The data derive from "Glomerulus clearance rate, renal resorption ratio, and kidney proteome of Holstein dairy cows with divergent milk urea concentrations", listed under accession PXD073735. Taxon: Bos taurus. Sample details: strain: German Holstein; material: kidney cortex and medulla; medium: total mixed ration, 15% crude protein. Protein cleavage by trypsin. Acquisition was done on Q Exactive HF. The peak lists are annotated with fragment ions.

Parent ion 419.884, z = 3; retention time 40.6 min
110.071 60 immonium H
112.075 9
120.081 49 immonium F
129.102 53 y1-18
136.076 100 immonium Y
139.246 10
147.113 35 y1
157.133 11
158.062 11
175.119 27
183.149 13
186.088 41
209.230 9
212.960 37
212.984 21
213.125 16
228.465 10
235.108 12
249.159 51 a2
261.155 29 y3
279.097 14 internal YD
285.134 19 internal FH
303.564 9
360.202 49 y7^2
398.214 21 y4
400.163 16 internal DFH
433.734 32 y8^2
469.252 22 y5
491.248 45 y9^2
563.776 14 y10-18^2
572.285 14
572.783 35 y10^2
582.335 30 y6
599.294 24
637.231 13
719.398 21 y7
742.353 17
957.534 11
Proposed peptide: LYDFHLAHGGK (prob. 0.99)
Calculated mass: 1256.6302 Da
Bond coverage: 9 of 10
Protein's organism: Bos taurus
Stretches of unproven order: none